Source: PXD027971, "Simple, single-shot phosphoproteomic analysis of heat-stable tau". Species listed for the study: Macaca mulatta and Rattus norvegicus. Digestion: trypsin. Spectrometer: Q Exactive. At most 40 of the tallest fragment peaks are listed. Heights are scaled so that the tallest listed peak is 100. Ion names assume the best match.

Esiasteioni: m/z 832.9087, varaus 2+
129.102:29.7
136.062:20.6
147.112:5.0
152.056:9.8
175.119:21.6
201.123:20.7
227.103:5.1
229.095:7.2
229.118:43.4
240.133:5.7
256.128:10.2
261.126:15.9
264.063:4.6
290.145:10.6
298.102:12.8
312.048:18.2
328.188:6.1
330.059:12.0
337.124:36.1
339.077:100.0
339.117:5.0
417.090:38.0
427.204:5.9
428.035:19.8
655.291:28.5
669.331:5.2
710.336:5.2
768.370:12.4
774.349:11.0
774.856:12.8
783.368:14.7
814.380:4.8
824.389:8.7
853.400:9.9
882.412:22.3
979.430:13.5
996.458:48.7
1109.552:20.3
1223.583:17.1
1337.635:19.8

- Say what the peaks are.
  y1 175.12, a2 201.12, b2 229.12, y2 290.15, b3 328.19, y3 427.20, y5 655.29, y12-NH3++ 710.34, y6 768.37, y13-NH3++ 774.86, y13++ 783.37, precursor-NH3++ 824.39, y7 882.41, y8-NH3 979.43, y8 996.46, y9 1109.55, y10 1223.58, y11 1337.64

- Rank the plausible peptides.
  VEVNNLNNLNNHDR
How sure: very strong